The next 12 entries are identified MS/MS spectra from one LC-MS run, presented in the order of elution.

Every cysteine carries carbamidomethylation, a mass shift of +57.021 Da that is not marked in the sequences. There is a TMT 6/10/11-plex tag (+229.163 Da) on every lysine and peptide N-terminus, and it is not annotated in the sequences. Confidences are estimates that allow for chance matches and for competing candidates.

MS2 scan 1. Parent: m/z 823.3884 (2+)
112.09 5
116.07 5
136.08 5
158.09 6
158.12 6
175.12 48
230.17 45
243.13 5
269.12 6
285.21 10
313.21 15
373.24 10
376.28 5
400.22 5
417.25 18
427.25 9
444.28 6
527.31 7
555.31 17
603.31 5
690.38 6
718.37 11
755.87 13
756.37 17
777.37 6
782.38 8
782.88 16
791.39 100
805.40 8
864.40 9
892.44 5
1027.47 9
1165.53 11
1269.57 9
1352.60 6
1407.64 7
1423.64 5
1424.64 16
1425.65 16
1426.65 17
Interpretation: M[+15.9949]NQYSSSGELER (99%)
Elemental formula: C64[13C]4H109N18[15N]O26S
Explained peaks:
* 791.39 = precursor-CH4SO(2+)
* 175.12 = y1
* 230.17 = tag ion
* 417.25 = y3
* 555.31 = b3-CH4SO
* 1165.53 = b9-CH4SO
* 718.37 = b4-CH4SO
* 427.25 = b2-CH4SO
* 864.40 = y8
* 1027.47 = y9
* 1269.57 = y11
* 805.40 = b5-CH4SO
* 777.37 = y7
* 158.09 = y1-NH3
* 400.22 = y3-NH3
* 603.31 = y5
* 892.44 = b6-CH4SO
* 112.09 = immonium R-NH3
* 136.08 = immonium Y

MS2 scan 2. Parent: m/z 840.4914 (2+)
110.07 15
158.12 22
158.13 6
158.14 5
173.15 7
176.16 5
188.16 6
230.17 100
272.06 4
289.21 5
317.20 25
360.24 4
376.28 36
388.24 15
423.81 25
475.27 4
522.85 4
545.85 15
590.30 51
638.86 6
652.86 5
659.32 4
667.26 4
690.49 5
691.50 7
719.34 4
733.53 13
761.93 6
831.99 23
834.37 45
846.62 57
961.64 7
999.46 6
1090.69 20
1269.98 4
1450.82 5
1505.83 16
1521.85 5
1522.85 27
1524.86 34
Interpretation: SASDEDLKK (99%)
Elemental formula: C64[13C]12H129N14[15N]3O24
Explained peaks:
* 230.17 = tag ion
* 846.62 = y3
* 590.30 = b4
* 834.37 = b6
* 376.28 = y1
* 317.20 = b1
* 1090.69 = y5
* 388.24 = b2
* 545.85 = y5(2+)
* 733.53 = y2
* 961.64 = y4
* 289.21 = a1
* 652.86 = b8(2+)
* 475.27 = b3
* 719.34 = b5
* 360.24 = a2

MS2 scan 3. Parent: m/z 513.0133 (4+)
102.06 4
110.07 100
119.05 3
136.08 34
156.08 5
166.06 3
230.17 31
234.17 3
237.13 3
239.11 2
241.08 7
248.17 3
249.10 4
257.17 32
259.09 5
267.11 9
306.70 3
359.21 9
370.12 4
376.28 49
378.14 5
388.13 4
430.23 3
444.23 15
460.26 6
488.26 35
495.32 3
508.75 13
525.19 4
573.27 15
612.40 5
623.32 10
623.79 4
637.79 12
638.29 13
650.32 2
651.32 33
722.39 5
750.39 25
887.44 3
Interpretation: EEYVHEEEYVHK (99%)
Elemental formula: C87[13C]8H139N19[15N]2O29
Explained peaks:
* 110.07 = immonium H
* 376.28 = y1
* 488.26 = b2
* 136.08 = immonium Y
* 651.32 = b3
* 257.17 = y2(2+)
* 230.17 = tag ion
* 750.39 = b4
* 444.23 = b5(2+)
* 573.27 = b7(2+)
* 508.75 = b6(2+)
* 638.29 = b8(2+) isotope
* 637.79 = b8(2+)
* 623.32 = a3
* 359.21 = b1
* 267.11 = internal HE
* 241.08 = internal EE-H2O
* 460.26 = a2
* 259.09 = internal EE
* 722.39 = a4
* 612.40 = y3
* 102.06 = immonium E
* 525.19 = internal HEEE
* 249.10 = internal HE-H2O
* 370.12 = internal EEE-H2O
* 388.13 = internal EEE
* 887.44 = b5
* 306.70 = y3(2+)
* 237.13 = internal VH
* 495.32 = y2-H2O
* 650.32 = y8(2+)
* 239.11 = internal HE-CO

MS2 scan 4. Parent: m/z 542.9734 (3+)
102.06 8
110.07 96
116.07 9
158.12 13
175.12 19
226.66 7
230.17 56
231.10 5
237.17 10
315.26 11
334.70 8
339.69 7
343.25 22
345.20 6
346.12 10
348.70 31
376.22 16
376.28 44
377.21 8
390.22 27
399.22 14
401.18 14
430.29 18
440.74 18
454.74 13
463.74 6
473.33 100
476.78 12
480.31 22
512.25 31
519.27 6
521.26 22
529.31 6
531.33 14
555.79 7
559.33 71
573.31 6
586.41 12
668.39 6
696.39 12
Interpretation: LSEHTEDLPK (99%)
Elemental formula: C66[13C]8H121N15[15N]2O23
Explained peaks:
* 473.33 = y2
* 110.07 = immonium H
* 559.33 = b3
* 230.17 = tag ion
* 376.28 = y1
* 348.70 = b4(2+)
* 512.25 = b7-H2O(2+)
* 390.22 = b5-H2O(2+)
* 521.26 = b7(2+)
* 343.25 = b1
* 430.29 = b2
* 531.33 = a3
* 399.22 = b5(2+)
* 454.74 = b6-H2O(2+)
* 586.41 = y3
* 696.39 = b4
* 315.26 = a1
* 237.17 = y2(2+)
* 346.12 = internal TED
* 102.06 = immonium E
* 339.69 = b4-H2O(2+)
* 668.39 = a4
* 463.74 = b6(2+)
* 231.10 = internal TE

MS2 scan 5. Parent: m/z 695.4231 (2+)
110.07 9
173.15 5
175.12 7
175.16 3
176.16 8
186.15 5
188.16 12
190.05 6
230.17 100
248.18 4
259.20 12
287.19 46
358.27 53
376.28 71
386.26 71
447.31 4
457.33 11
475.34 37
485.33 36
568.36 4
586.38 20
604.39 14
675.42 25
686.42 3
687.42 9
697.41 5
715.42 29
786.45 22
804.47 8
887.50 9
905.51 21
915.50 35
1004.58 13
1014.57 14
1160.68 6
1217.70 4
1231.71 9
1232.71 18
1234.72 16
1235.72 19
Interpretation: GVVTEAEVK (99%)
Elemental formula: C56[13C]8H110N12[15N]2O19
Explained peaks:
* 230.17 = tag ion
* 376.28 = y1
* 386.26 = b2
* 358.27 = a2
* 287.19 = b1
* 475.34 = y2
* 485.33 = b3
* 915.50 = b7
* 715.42 = b5
* 675.42 = y4
* 786.45 = b6
* 905.51 = y6
* 586.38 = b4
* 604.39 = y3
* 1014.57 = b8
* 1004.58 = y7
* 259.20 = a1
* 457.33 = a3
* 887.50 = y6-H2O
* 687.42 = a5
* 804.47 = y5
* 697.41 = b5-H2O
* 568.36 = b4-H2O
* 686.42 = precursor-H2O(2+)

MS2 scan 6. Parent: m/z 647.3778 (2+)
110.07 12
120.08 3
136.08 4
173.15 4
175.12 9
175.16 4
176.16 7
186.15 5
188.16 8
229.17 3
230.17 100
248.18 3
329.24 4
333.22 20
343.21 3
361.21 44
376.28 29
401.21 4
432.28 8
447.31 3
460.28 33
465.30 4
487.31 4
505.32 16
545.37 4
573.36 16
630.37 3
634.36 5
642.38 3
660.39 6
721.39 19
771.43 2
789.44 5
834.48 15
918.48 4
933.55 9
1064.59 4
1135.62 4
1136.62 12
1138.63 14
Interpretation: MVISEEK (99%)
Elemental formula: C51[13C]8H102N10[15N]2O17S
Explained peaks:
* 230.17 = tag ion
* 361.21 = b1
* 460.28 = b2
* 376.28 = y1
* 333.22 = a1
* 721.39 = y4
* 505.32 = y2
* 573.36 = b3
* 834.48 = y5
* 933.55 = y6
* 432.28 = a2
* 660.39 = b4
* 634.36 = y3
* 789.44 = b5
* 918.48 = b6
* 487.31 = y2-H2O
* 545.37 = a3
* 642.38 = b4-H2O
* 771.43 = b5-H2O

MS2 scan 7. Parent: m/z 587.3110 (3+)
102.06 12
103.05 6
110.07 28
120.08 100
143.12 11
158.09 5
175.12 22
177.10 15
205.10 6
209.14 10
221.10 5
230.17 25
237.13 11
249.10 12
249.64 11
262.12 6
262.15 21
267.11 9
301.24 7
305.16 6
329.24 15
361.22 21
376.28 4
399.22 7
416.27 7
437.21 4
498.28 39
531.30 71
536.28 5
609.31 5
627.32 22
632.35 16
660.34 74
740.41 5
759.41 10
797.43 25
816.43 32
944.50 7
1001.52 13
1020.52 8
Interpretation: VSDEVGFGLEHVSR (99%)
Elemental formula: C74[13C]4H123N20[15N]O25
Explained peaks:
* 120.08 = immonium F
* 660.34 = b4
* 531.30 = b3
* 498.28 = y4
* 816.43 = b6
* 110.07 = immonium H
* 230.17 = tag ion
* 797.43 = y7
* 627.32 = y5
* 175.12 = y1
* 361.22 = y3
* 262.15 = y2
* 632.35 = a4
* 329.24 = b1
* 177.10 = internal GF-CO
* 1001.52 = y9
* 102.06 = immonium E
* 249.10 = internal EH-H2O
* 249.64 = y4(2+)
* 237.13 = internal HV
* 759.41 = b5
* 209.14 = internal HV-CO
* 267.11 = internal EH
* 1020.52 = b8
* 301.24 = a1
* 416.27 = b2
* 944.50 = y8
* 399.22 = y7(2+)
* 205.10 = internal GF
* 262.12 = internal GFG
* 305.16 = y5-H2O(2+)
* 609.31 = y5-H2O
* 740.41 = y6
* 158.09 = y1-NH3
* 437.21 = internal GLEH

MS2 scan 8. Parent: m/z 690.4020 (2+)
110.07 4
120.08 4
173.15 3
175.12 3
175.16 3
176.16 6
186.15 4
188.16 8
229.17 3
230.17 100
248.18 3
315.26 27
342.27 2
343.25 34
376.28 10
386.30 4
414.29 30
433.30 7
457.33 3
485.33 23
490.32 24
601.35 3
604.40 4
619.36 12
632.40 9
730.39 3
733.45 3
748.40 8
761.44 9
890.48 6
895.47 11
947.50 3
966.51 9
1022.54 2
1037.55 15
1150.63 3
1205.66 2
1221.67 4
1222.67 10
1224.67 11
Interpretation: IAAFEEGGK (99%)
Elemental formula: C57[13C]8H104N12[15N]2O18
Explained peaks:
* 230.17 = tag ion
* 343.25 = b1
* 414.29 = b2
* 315.26 = a1
* 490.32 = y3
* 485.33 = b3
* 1037.55 = y8
* 619.36 = y4
* 895.47 = y6
* 376.28 = y1
* 761.44 = b5
* 966.51 = y7
* 632.40 = b4
* 748.40 = y5
* 433.30 = y2
* 890.48 = b6
* 120.08 = immonium F
* 386.30 = a2
* 604.40 = a4
* 601.35 = y4-H2O
* 457.33 = a3
* 730.39 = y5-H2O
* 733.45 = a5
* 947.50 = b7

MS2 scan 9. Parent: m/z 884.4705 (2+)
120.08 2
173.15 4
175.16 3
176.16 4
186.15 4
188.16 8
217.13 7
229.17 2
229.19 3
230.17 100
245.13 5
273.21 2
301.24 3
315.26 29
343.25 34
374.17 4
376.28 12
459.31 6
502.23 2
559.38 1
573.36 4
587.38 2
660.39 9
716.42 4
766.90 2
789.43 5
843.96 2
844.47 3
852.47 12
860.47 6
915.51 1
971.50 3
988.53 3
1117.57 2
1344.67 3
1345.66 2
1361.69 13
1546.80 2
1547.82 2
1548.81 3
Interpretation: LPFEQAESNM[+15.9949]K (99%)
Elemental formula: C72[13C]8H128N16[15N]2O24S
Explained peaks:
* 230.17 = tag ion
* 343.25 = b1
* 315.26 = a1
* 1361.69 = y10-CH4SO
* 376.28 = y1
* 852.47 = precursor-CH4SO(2+)
* 660.39 = y4-CH4SO
* 459.31 = y2-CH4SO
* 860.47 = y6-CH4SO
* 789.43 = y5-CH4SO
* 573.36 = y3-CH4SO
* 716.42 = b4
* 374.17 = internal PFE
* 844.47 = b5
* 988.53 = y7-CH4SO
* 502.23 = internal PFEQ
* 587.38 = b3
* 120.08 = immonium F
* 1117.57 = y8-CH4SO
* 915.51 = b6
* 559.38 = a3

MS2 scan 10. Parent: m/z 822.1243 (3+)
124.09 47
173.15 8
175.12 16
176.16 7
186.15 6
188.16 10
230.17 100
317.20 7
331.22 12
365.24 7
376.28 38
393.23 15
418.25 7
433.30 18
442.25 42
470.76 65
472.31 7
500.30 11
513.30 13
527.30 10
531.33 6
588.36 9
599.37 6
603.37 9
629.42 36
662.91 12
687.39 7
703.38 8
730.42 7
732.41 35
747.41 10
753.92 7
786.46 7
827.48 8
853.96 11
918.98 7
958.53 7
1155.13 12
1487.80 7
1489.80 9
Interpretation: STISEIKECAEEPVGK (99%)
Elemental formula: C98[13C]12H185N22[15N]3O35S
Explained peaks:
* 230.17 = tag ion
* 376.28 = y1
* 629.42 = y4
* 433.30 = y2
* 853.96 = b11(2+)
* 747.41 = b5
* 1489.80 = b9-NH3
* 958.53 = y7
* 418.25 = b2
* 317.20 = b1
* 753.92 = b9(2+)
* 531.33 = b3

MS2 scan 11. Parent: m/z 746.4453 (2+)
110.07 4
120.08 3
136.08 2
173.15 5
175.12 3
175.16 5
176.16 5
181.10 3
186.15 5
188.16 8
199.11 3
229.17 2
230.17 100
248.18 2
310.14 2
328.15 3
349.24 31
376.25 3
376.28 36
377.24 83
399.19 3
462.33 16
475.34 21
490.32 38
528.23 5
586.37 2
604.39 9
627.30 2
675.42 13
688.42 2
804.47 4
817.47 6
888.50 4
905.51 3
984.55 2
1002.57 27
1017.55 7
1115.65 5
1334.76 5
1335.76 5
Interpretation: FLPTEAEVK (99%)
Elemental formula: C64[13C]8H116N12[15N]2O19
Explained peaks:
* 230.17 = tag ion
* 377.24 = b1
* 490.32 = b2
* 376.28 = y1
* 349.24 = a1
* 1002.57 = y7
* 475.34 = y2
* 462.33 = a2
* 675.42 = y4
* 604.39 = y3
* 1017.55 = b7
* 817.47 = b5
* 1115.65 = y8
* 528.23 = internal PTEAE
* 804.47 = y5
* 888.50 = b6
* 120.08 = immonium F
* 328.15 = internal PTE
* 399.19 = internal PTEA
* 905.51 = y6
* 181.10 = internal PT-H2O
* 199.11 = internal PT
* 627.30 = internal PTEAEV
* 984.55 = y7-H2O
* 586.37 = y3-H2O
* 310.14 = internal PTE-H2O
* 688.42 = b4

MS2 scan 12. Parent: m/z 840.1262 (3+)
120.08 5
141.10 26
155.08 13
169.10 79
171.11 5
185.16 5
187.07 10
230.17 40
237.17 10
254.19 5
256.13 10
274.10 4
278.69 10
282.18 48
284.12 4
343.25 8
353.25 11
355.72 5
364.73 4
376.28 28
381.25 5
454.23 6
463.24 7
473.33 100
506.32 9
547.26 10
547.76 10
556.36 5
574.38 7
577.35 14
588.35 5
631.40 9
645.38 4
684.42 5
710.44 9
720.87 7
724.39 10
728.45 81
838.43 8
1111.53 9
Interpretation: IYAM[+15.9949]NSEGLGEPALVPGTPK (99%)
Elemental formula: C107[13C]8H186N24[15N]2O34S
Explained peaks:
* 473.33 = y2
* 728.45 = y5
* 169.10 = internal PA
* 282.18 = internal PAL
* 230.17 = tag ion
* 376.28 = y1
* 141.10 = internal PA-CO
* 577.35 = b3
* 155.08 = internal PG
* 278.69 = y3-H2O(2+)
* 256.13 = internal PGT
* 237.17 = y2(2+)
* 187.07 = internal EG
* 724.39 = b4
* 710.44 = y5-H2O
* 506.32 = b2
* 631.40 = y4
* 1111.53 = b8
* 838.43 = b5
* 343.25 = b1
* 574.38 = y3
* 556.36 = y3-H2O
* 171.11 = internal GL
* 355.72 = y5-H2O(2+)
* 381.25 = internal PALV
* 364.73 = y5(2+)
* 274.10 = internal SEG
* 284.12 = internal GEP

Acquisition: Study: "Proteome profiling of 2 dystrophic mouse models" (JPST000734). Taxon: Mus musculus. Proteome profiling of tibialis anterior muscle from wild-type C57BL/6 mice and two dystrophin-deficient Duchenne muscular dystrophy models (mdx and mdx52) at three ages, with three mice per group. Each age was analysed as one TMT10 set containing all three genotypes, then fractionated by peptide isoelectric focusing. Conditions of this sample: strain: C57BL/6 background; material: tibialis anterior muscle; health: mixed: healthy and Duchenne muscular dystrophy models; multiplexed genotypes: wild type, mdx, mdx52 (3 mice each); fraction: IEF fraction 55. The proteins were cleaved with trypsin. Instrument: Q Exactive; fragmentation: HCD.